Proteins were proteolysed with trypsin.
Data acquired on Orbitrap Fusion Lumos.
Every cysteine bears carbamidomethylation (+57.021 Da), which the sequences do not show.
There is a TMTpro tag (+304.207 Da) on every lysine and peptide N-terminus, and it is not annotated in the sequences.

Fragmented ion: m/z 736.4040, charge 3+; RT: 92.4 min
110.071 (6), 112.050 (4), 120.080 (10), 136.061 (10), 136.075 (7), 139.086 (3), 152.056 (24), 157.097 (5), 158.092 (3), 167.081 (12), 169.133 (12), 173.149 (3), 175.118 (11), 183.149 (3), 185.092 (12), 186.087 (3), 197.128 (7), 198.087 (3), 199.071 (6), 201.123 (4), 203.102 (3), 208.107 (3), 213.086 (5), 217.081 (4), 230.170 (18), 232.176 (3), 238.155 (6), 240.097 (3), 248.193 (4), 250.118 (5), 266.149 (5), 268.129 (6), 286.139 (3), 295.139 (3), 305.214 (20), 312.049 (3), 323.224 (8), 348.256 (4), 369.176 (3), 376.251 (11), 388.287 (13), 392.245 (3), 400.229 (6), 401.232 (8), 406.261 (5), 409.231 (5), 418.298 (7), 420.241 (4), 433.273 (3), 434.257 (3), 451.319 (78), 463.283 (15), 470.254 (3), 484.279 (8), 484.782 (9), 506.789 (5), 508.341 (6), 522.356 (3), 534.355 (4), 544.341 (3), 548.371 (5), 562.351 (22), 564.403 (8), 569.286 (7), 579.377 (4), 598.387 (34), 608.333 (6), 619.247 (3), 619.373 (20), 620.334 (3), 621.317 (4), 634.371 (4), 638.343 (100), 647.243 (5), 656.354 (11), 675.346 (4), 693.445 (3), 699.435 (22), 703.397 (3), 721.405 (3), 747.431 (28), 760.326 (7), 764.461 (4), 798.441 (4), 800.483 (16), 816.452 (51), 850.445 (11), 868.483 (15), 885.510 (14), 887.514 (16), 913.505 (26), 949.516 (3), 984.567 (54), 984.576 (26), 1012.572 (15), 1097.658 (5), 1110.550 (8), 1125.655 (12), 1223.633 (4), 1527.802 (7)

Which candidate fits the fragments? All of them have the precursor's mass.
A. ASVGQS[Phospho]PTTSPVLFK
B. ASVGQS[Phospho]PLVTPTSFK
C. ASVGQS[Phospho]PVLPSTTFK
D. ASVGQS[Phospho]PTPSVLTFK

C, which is ASVGQS[Phospho]PVLPSTTFK.

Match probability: 99%
What each peak is:
451.319: y(1)
598.387: y(2)
699.435: y(3)
800.483: y(4)
887.514: y(5)
984.567: y(6)
1097.658: y(7)
376.251: b(1)
463.283: b(2)
562.351: b(3)
619.373: b(4)
747.431: b(5)
1110.550: b(8)
1223.633: b(9)
544.341: b(3)-H2O
816.452: b(6)-H3PO4
913.505: b(7)-H3PO4
1012.572: b(8)-H3PO4
1125.655: b(9)-H3PO4
348.256: a(1)
534.355: a(3)
157.097: VG internal
158.092: GQ-CO internal
167.081: PS-H2O internal
169.133: PV-CO internal
185.092: PS internal
186.087: GQ internal
197.128: PV internal
203.102: TT internal
268.129: PST-H2O internal
286.139: PST internal
120.080: imm F
305.214: tag ion